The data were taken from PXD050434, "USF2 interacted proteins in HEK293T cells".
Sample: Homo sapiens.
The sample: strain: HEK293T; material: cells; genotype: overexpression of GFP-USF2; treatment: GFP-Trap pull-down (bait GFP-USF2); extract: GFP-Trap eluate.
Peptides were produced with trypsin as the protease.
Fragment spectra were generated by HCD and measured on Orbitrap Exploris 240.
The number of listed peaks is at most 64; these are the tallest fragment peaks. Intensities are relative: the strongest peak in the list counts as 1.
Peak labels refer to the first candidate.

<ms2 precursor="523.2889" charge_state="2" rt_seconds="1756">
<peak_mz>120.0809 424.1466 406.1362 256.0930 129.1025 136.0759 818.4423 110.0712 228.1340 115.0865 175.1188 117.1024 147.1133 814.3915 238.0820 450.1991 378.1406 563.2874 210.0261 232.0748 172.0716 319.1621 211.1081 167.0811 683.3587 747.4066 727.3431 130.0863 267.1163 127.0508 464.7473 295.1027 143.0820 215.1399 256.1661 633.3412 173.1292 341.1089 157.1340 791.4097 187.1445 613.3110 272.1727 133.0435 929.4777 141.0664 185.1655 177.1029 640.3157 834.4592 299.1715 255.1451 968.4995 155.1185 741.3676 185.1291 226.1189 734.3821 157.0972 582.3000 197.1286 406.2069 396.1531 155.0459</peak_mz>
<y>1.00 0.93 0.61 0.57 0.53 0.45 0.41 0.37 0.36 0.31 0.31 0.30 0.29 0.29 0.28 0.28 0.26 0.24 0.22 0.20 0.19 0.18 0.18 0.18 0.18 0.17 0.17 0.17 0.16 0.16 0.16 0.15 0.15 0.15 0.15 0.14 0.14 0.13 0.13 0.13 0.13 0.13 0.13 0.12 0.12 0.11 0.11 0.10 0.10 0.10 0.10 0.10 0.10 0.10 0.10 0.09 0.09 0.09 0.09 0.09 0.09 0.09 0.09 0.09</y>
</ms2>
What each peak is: 147.1133 (y1); 319.1621 (y3); 450.1991 (y4); 563.2874 (y5); 747.4066 (y7); 818.4423 (y8); 228.1340 (b2); 299.1715 (b3); 129.1025 (y1-18); 130.0863 (y1-17); 929.4777 (y9-17); 464.7473 (y9-18^2+); 211.1081 (b2-17)
Best candidate: VQAAILMGDK 99%
Modified residues: none; Molecular formula: C45H80N12O14S; Explained intensity: 23%; Bond coverage: 6 of 9; Order taken from the database: V1-Q2, A4-I5, G8-D9